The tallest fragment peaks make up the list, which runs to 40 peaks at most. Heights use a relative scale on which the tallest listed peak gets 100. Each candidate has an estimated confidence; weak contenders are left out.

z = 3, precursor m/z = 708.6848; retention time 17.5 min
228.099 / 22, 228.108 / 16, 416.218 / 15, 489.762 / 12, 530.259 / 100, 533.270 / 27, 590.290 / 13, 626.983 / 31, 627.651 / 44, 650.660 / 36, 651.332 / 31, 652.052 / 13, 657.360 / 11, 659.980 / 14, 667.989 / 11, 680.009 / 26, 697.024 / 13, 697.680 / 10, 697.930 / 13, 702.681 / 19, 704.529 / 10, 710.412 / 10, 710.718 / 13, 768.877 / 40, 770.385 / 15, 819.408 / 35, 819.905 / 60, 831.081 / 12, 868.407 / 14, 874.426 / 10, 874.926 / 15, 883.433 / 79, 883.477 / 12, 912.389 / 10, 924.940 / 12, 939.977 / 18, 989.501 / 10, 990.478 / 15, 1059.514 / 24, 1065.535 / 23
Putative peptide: SSAIQTSRPHPGLC[Carbamidomethyl]QDLEK
Assignment confidence: 0.90
Molecular formula: C88H146N28O31S
Error: -4.9 ppm
Bond coverage: 9 of 18
Precursor neutral mass: 2123.033 Da
Residues the ladder does not order: S7-R8, P9-H10, P11-D16, E18-K19
Ion assignments:
mz,ion
1059.514,y9
530.259,y9^2
768.877,y13^2
819.408,y14^2 +T
883.433,y15^2 +Q
939.977,y16^2 +I
626.983,y16^3
650.660,y17^3 +A
416.218,b8^2
1065.535,b10 +PH
533.270,b10^2
868.407,b16^2
924.940,b17^2 +L
874.426,y15-H2O^2
874.926,y15-NH3^2
228.099,b3-H2O
702.681,prec-H2O^3
819.905,y14^2 isotope

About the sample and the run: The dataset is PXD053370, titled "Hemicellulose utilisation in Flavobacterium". Species sampled: Flavobacterium sp. F52. Sample conditions: strain: DSM2064 (UW101); material: whole cells; medium: minimal A medium with xyloglucan. Cleavage enzyme: trypsin. These spectra were measured on Orbitrap Fusion.